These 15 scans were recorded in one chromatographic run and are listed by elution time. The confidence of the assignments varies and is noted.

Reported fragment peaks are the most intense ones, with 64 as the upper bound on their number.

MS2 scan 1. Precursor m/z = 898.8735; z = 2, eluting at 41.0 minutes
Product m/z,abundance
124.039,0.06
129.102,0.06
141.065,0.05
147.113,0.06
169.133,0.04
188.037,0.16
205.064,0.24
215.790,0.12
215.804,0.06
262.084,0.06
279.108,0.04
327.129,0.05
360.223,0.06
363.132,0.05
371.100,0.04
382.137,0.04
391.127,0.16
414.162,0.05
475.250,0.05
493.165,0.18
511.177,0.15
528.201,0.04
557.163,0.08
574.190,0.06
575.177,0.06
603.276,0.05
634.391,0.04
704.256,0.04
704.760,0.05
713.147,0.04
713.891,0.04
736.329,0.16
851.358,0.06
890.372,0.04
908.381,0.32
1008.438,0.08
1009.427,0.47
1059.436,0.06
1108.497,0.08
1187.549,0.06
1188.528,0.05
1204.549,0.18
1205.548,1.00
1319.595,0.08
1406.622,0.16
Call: GM[Oxidation]GESNPVTGN[Deamidated]TC[Carbamidomethyl]DNVK
Conf.: firm
Other candidates: nothing close
Assignments:
147.113,y(1)
360.223,y(3)
475.250,y(4)
736.329,y(6)
851.358,y(7)
908.381,y(8)
1009.427,y(9)
1108.497,y(10)
1205.548,y(11)
603.276,y(11)(2+)
1319.595,y(12)
1406.622,y(13)
205.064,b(2)
262.084,b(3)
391.127,b(4)
129.102,y(1)-18
1188.528,y(11)-17
141.065,b(2)-64
327.129,b(4)-64
414.162,b(5)-64
528.201,b(6)-64
574.190,b(6)-18
575.177,b(6)-17
363.132,a(4)
890.372,parent-17(2+)

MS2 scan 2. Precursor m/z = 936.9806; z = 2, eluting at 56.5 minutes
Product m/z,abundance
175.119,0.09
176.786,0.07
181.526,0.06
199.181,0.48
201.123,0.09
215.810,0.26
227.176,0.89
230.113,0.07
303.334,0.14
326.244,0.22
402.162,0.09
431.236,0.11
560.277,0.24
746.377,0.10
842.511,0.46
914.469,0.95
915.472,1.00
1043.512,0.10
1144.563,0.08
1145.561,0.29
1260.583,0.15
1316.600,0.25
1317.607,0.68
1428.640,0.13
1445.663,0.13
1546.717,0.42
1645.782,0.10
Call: IIVTQGDTEPASVEQQR picked at isotope +2
Conf.: fair
Other candidates: IIVTQ[Deamidated]GDTEPASVEQQR picked at isotope +1 - speculative
A deamidated peptide is hard to tell from a heavier isotope of the unmodified one.
Assignments, assuming the first:
175.119,y(1)
431.236,y(3)
560.277,y(4)
746.377,y(6)
914.469,y(8)
1043.512,y(9)
1144.563,y(10)
1316.600,y(12)
227.176,b(2)
326.244,b(3)
199.181,a(2)
201.123,internal VT
230.113,internal TQ
402.162,internal TQGD
915.472,y(8) iso1
1145.561,y(10) iso1
1317.607,y(12) iso1

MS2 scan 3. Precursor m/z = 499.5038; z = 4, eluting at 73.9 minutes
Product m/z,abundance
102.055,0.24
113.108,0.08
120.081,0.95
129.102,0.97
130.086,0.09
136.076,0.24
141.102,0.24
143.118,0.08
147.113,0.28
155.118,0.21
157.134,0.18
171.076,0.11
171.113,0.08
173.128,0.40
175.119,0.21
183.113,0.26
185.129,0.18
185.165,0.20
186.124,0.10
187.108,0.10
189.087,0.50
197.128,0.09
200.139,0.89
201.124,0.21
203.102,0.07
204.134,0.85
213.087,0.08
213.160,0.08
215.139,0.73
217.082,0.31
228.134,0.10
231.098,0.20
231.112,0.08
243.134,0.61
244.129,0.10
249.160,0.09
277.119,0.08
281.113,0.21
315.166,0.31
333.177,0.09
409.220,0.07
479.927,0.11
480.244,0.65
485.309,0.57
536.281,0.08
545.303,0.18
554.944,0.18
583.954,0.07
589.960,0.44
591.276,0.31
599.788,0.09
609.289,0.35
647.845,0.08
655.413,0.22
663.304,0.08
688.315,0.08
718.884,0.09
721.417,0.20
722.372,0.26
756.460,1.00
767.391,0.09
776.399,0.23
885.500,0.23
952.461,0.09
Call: NLSQDDKLQTELEFEGK picked at isotope +1
Conf.: good
Other candidates: nothing close
Assignments:
147.113,y(1)
204.134,y(2)
333.177,y(3)
480.244,y(4)
609.289,y(5)
722.372,y(6)
952.461,y(8)
228.134,b(2)
315.166,b(3)
129.102,y(1)-18
130.086,y(1)-17
186.124,y(2)-18
187.108,y(2)-17
591.276,y(5)-18
200.139,a(2)
102.055,imm. E
120.081,imm. F

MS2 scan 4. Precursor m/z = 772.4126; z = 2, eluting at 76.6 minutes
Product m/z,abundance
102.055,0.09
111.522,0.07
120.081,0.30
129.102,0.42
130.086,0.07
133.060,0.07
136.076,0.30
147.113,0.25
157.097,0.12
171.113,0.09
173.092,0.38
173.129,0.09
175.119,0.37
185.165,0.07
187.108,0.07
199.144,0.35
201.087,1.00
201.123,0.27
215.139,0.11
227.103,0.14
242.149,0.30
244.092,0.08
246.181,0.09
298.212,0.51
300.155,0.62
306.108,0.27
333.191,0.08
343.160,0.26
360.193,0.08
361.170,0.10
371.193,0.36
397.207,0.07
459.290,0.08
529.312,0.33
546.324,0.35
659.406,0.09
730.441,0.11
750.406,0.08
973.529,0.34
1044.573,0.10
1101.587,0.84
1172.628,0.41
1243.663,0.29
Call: AEVAAGANEALSNVVK picked at isotope +1
Conf.: firm
Other candidates: nothing close
Assignments:
147.113,y(1)
246.181,y(2)
459.290,y(4)
546.324,y(5)
659.406,y(6)
730.441,y(7)
973.529,y(9)
1044.573,y(10)
1101.587,y(11)
1172.628,y(12)
1243.663,y(13)
201.087,b(2)
300.155,b(3)
371.193,b(4)
129.102,y(1)-18
130.086,y(1)-17
173.092,a(2)
171.113,internal VA
173.129,internal LS-28
199.144,internal VV
201.123,internal LS
242.149,internal VAA
244.092,internal NE
102.055,imm. E

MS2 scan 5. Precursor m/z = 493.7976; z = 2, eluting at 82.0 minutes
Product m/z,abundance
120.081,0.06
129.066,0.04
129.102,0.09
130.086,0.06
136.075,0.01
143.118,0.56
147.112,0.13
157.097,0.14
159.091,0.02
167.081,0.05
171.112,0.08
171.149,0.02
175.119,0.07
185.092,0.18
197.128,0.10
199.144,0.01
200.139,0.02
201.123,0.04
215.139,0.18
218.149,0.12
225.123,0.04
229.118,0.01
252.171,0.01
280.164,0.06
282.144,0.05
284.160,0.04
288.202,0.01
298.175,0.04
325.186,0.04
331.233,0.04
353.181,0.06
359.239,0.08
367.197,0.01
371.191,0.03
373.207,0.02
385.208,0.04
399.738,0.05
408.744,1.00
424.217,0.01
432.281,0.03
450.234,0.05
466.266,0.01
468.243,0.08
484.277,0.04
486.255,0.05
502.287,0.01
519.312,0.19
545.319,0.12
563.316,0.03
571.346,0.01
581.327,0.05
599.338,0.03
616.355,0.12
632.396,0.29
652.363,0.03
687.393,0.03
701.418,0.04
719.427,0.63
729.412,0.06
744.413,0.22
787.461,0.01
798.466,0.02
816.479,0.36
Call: GIPSLSTIAK
Conf.: firm
Other candidates: nothing close
Assignments:
147.112,y(1)
218.149,y(2)
331.233,y(3)
432.281,y(4)
519.312,y(5)
632.396,y(6)
719.427,y(7)
816.479,y(8)
408.744,y(8)(2+)
171.112,b(2)
129.102,y(1)-18
130.086,y(1)-17
200.139,y(2)-18
201.123,y(2)-17
502.287,y(5)-17
701.418,y(7)-18
798.466,y(8)-18
399.738,y(8)-18(2+)
143.118,a(2)
157.097,internal PS-28
167.081,internal PS-18
185.092,internal PS
197.128,internal TI-18
215.139,internal TI
280.164,internal IPS-18
298.175,internal IPS
373.207,internal STIA
385.208,internal PSLS
486.255,internal PSLST
599.338,internal PSLSTI

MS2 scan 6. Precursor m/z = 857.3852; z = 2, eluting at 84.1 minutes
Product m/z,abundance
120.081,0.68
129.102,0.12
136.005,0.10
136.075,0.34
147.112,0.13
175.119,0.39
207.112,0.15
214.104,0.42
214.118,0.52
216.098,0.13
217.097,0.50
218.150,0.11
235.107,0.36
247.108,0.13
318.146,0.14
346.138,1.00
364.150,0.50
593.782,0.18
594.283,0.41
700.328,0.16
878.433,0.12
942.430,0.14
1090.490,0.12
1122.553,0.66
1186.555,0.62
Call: FSEYPFNQYM[Oxidation]ATAK picked at isotope +1
Conf.: firm
Other candidates: nothing close
Assignments:
147.112,y(1)
218.150,y(2)
700.328,y(6)
942.430,y(8)
1186.555,y(10)
593.782,y(10)(2+)
235.107,b(2)
364.150,b(3)
129.102,y(1)-18
878.433,y(8)-64
1122.553,y(10)-64
217.097,b(2)-18
346.138,b(3)-18
207.112,a(2)
120.081,imm. F
136.075,imm. Y
594.283,y(10)(2+) iso1

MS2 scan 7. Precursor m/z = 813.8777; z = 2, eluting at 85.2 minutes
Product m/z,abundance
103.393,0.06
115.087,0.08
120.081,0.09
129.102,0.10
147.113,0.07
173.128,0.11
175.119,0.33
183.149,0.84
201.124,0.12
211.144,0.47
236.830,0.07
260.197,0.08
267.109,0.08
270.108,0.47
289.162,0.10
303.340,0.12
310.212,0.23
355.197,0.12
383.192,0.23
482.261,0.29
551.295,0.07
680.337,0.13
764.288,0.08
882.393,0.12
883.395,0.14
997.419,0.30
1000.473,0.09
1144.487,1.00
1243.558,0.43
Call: GDPIVFDSDEYVNR picked at isotope +1
Conf.: firm
Other candidates: nothing close
Assignments:
175.119,y(1)
289.162,y(2)
551.295,y(4)
680.337,y(5)
882.393,y(7)
997.419,y(8)
1144.487,y(9)
1243.558,y(10)
270.108,b(3)
383.192,b(4)
482.261,b(5)
355.197,a(4)
183.149,internal PI-28
211.144,internal PI
310.212,internal PIV
120.081,imm. F
883.395,y(7) iso1

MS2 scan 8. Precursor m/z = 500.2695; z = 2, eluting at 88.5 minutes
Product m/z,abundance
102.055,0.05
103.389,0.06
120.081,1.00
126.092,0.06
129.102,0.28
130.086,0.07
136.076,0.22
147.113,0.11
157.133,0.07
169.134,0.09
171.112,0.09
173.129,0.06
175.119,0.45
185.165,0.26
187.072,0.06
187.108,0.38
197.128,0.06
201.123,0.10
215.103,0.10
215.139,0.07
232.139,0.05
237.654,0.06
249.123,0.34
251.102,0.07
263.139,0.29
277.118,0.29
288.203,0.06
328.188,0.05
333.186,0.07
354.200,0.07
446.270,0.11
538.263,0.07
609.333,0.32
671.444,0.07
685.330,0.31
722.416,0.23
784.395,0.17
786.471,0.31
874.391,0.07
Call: FELYITGR picked at isotope +1
Conf.: firm
Other candidates: nothing close
Assignments:
175.119,y(1)
232.139,y(2)
333.186,y(3)
446.270,y(4)
609.333,y(5)
722.416,y(6)
277.118,b(2)
249.123,a(2)
197.128,internal IT-18
215.139,internal IT
102.055,imm. E
120.081,imm. F
136.076,imm. Y

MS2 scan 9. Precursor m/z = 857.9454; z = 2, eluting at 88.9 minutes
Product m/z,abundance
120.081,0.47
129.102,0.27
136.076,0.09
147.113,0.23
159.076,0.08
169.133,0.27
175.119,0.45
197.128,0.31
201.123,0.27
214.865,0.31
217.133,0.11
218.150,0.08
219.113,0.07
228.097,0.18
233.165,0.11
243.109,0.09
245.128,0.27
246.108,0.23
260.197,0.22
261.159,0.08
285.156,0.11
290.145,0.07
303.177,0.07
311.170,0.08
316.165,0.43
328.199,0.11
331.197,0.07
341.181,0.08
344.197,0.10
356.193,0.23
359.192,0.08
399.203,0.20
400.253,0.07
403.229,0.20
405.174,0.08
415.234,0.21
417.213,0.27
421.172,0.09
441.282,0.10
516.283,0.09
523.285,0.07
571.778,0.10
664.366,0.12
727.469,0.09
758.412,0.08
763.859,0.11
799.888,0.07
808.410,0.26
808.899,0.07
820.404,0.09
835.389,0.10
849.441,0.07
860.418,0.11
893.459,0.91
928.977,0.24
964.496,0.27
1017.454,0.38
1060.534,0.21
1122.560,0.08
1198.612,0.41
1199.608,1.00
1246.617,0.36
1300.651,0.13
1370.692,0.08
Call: VPFATPDEVNAAVANAK picked at isotope +1
Conf.: firm
Other candidates: nothing close
Assignments:
147.113,y(1)
218.150,y(2)
403.229,y(4)
758.412,y(8)
1198.612,y(12)
1370.692,y(14)
197.128,b(2)
344.197,b(3)
415.234,b(4)
516.283,b(5)
129.102,y(1)-18
201.123,y(2)-17
169.133,a(2)
285.156,internal VNA
316.165,internal PFA
356.193,internal VNAA
417.213,internal PFAT
120.081,imm. F
1199.608,y(12) iso1

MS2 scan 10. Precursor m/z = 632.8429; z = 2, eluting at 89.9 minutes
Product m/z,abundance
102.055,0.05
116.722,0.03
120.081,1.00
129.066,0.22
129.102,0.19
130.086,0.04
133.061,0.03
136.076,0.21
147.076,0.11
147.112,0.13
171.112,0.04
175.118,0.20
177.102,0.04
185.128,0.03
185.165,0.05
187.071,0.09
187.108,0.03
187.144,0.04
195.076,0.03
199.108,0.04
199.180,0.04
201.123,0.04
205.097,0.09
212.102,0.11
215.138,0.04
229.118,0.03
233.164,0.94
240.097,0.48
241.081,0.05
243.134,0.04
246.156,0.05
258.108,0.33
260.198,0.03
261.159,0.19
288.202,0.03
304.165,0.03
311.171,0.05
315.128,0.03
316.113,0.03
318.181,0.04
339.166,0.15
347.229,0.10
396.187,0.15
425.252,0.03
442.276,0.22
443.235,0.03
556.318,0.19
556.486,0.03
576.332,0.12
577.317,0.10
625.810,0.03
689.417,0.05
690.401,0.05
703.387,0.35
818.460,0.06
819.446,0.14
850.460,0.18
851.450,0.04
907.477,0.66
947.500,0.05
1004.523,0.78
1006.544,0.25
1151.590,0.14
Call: LFGQ[Deamidated]ELTQSIK
Conf.: tentative
Other candidates: LFGQELTQ[Deamidated]SIK - tentative
The doubt is over which residue is modified.
Assignments, assuming the first:
147.112,y(1)
260.198,y(2)
347.229,y(3)
576.332,y(5)
689.417,y(6)
818.460,y(7)
947.500,y(8)
1004.523,y(9)
1151.590,y(10)
261.159,b(2)
318.181,b(3)
129.102,y(1)-18
130.086,y(1)-17
233.164,a(2)
177.102,internal FG-28
187.071,internal GQ[Deamidated]
187.144,internal LT-28
201.123,internal SI
205.097,internal FG
215.138,internal LT
243.134,internal EL
316.113,internal GQ[Deamidated]E
102.055,imm. E
120.081,imm. F

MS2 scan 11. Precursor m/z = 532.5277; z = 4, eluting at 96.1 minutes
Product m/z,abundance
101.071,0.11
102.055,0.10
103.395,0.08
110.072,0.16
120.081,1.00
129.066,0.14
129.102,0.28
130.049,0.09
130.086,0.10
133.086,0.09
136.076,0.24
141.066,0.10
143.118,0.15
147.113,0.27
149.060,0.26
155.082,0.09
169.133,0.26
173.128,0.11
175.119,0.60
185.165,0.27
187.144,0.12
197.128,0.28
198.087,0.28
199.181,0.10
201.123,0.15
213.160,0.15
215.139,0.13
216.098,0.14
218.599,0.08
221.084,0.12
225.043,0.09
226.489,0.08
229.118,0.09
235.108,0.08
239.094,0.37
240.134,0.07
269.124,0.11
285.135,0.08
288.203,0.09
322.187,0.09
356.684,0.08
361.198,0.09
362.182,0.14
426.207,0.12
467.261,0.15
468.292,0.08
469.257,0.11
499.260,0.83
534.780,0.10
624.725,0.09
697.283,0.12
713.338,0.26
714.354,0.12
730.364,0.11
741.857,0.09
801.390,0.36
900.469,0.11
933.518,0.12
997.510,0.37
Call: QIHFFGLGASAPVAM[Oxidation]DALHK picked at isotope +1
Conf.: tentative
Other candidates: QIHFFGLGASAP[Oxidation]VAMDALHK picked at isotope +1 - tentative
The doubt is over which residue is modified.
Assignments, assuming the first:
147.113,y(1)
468.292,y(4)
801.390,y(7)
997.510,y(9)
499.260,y(9)(2+)
534.780,y(10)(2+)
730.364,b(6)
900.469,b(8)
129.102,y(1)-18
130.086,y(1)-17
933.518,y(9)-64
467.261,y(9)-64(2+)
361.198,b(3)-18
362.182,b(3)-17
713.338,b(6)-17
356.684,b(6)-18(2+)
101.071,a(1)
198.087,internal GAS-18
216.098,internal GAS
322.187,internal ALH
110.072,imm. H
120.081,imm. F

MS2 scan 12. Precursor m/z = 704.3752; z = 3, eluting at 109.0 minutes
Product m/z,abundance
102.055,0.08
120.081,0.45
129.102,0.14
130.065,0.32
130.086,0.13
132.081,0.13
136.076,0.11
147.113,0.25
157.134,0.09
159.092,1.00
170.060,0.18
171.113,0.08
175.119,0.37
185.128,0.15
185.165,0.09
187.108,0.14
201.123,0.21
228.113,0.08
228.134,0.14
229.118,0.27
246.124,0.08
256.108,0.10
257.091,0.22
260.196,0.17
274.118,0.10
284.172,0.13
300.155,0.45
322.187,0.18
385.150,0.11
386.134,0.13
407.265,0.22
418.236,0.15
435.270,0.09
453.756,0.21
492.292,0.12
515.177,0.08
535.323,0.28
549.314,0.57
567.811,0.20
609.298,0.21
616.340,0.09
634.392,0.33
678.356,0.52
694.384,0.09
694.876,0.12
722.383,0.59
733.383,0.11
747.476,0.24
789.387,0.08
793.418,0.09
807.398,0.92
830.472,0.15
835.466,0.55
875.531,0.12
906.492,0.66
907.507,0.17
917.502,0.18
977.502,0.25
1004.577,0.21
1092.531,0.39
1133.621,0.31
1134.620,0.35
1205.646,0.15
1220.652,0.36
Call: not identified

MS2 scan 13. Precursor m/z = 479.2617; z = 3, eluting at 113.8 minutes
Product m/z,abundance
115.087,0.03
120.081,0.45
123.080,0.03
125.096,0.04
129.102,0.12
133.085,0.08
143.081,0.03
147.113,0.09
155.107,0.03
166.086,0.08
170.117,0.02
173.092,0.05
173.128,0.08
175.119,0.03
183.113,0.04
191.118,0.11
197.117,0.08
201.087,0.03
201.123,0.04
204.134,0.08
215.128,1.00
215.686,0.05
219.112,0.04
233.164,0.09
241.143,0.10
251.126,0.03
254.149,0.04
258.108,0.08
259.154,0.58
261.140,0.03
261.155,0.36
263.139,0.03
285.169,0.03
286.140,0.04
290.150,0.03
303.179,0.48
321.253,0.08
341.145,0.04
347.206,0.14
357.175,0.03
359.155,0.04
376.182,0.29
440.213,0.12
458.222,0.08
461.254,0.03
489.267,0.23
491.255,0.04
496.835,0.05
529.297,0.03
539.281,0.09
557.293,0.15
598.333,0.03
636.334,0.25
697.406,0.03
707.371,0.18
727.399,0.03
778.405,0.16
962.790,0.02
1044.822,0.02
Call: VTAEGVVAAFIDGGK picked at isotope +2
Conf.: firm
Other candidates: nothing close
Assignments:
147.113,y(1)
204.134,y(2)
261.155,y(3)
376.182,y(4)
489.267,y(5)
636.334,y(6)
707.371,y(7)
778.405,y(8)
201.123,b(2)
458.222,b(5)
557.293,b(6)
727.399,b(8)
129.102,y(1)-18
359.155,y(4)-17
183.113,b(2)-18
254.149,b(3)-18
440.213,b(5)-18
539.281,b(6)-18
173.128,a(2)
529.297,a(6)
115.087,internal AA-28
143.081,internal AA
173.092,internal TA
191.118,internal AF-28
201.087,internal AE
219.112,internal AF
258.108,internal AEG
286.140,internal EGV
290.150,internal AAF
357.175,internal AEGV
120.081,imm. F

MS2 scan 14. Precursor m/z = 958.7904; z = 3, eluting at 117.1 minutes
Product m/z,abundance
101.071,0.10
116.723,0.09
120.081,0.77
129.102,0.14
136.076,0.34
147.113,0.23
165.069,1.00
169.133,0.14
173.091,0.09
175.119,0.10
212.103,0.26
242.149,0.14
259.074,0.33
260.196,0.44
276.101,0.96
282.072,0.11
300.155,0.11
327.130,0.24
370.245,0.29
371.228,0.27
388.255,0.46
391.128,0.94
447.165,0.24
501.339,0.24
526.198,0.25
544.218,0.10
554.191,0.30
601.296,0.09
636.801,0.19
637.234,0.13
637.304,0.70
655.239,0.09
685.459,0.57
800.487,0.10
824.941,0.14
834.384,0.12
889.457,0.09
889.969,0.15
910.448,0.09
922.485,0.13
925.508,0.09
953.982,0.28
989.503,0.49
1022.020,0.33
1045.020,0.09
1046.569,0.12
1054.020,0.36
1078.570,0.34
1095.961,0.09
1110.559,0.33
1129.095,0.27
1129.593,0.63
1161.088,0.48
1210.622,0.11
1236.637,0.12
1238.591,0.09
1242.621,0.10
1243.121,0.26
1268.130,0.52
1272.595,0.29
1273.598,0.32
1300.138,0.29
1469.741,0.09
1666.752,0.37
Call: M[Oxidation]QDYTLEAEEGRDMM[Dioxidation]LLDALIQLK
Conf.: tentative
Other candidates: M[Oxidation]QDYTLEAEEGRDM[Dioxidation]MLLDALIQLK - speculative
The doubt is over which residue is modified.
Assignments, assuming the first:
147.113,y(1)
260.196,y(2)
388.255,y(3)
501.339,y(4)
685.459,y(6)
800.487,y(7)
824.941,y(14)(2+)
889.457,y(15)(2+)
953.982,y(16)(2+)
989.503,y(17)(2+)
1054.020,y(18)(2+)
1110.559,y(19)(2+)
1161.088,y(20)(2+)
1242.621,y(21)(2+)
1300.138,y(22)(2+)
276.101,b(2)
391.128,b(3)
554.191,b(4)
655.239,b(5)
129.102,y(1)-18
370.245,y(3)-18
371.228,y(3)-17
1045.020,y(18)-18(2+)
212.103,b(2)-64
259.074,b(2)-17
327.130,b(3)-64
637.234,b(5)-18
526.198,a(4)
242.149,internal IQ
300.155,internal LDA
101.071,imm. Q
136.076,imm. Y
1243.121,y(21)(2+) iso1

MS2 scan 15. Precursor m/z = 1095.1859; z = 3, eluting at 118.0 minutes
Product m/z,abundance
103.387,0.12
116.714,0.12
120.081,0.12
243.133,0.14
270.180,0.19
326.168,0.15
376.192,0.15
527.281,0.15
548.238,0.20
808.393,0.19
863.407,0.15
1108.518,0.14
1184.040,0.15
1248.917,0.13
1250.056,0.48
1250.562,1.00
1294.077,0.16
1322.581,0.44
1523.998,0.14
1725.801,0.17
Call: GVIEQIGSPGDVYENPASDFVYHFLGDSNR picked at isotope +1
Conf.: tentative
Other candidates: GVIEQIGSPGDVYEN[Deamidated]PASDFVYHFLGDSNR - speculative
A deamidated peptide is hard to tell from a heavier isotope of the unmodified one.
Assignments, assuming the first:
376.192,y(3)
548.238,y(5)
808.393,y(7)
1108.518,y(9)
1250.056,y(22)(2+)
270.180,b(3)
527.281,b(5)
120.081,imm. F
1250.562,y(22)(2+) iso1

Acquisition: Cleaved with trypsin. Instrument: Q Exactive HF.